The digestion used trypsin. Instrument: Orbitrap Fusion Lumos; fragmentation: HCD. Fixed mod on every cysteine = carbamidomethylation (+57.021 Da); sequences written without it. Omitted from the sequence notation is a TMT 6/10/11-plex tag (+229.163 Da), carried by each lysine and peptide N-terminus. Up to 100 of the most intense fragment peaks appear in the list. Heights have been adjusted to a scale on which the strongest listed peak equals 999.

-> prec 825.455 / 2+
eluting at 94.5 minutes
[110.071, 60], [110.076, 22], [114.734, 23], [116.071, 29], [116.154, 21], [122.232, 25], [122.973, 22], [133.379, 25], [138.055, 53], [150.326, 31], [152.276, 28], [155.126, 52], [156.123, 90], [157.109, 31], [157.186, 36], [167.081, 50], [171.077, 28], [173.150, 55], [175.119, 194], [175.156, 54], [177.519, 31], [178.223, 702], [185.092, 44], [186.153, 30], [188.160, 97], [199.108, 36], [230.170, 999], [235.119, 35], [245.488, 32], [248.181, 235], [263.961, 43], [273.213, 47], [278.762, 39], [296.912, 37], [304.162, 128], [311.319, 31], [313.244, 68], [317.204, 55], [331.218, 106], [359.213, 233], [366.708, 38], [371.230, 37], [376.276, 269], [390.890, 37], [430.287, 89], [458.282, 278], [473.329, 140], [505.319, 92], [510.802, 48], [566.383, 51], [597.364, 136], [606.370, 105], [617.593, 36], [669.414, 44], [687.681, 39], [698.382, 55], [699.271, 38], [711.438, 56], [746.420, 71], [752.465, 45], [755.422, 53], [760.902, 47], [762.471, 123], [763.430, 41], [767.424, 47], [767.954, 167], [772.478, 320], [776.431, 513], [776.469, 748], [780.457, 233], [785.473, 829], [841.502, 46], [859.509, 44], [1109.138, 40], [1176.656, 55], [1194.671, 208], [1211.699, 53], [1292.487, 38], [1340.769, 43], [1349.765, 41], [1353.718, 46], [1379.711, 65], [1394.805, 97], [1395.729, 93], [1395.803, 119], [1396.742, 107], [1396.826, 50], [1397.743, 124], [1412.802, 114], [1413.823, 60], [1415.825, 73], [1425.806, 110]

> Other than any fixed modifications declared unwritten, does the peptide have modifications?
The answer is yes: phosphorylation on S5.

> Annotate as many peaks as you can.
230.170 = cleaved tag, 776.469 = precursor-H3PO4++, 772.478 = y5, 458.282 = b2, 376.276 = y1, 780.457 = b5-H3PO4, 359.213 = b1, 597.364 = y9-H3PO4++, 331.218 = a1, 505.319 = y2, 430.287 = a2, 711.438 = b4, 1176.656 = b9-H3PO4, 841.502 = y6-H3PO4

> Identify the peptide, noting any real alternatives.
EVPRS[+79.9663]PGIEK (prob. 0.99)

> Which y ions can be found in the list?
y1, y2 and y5.

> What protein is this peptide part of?
Protein PRRC2B (Prrc2b, Q7TPM1), residues 551 to 560.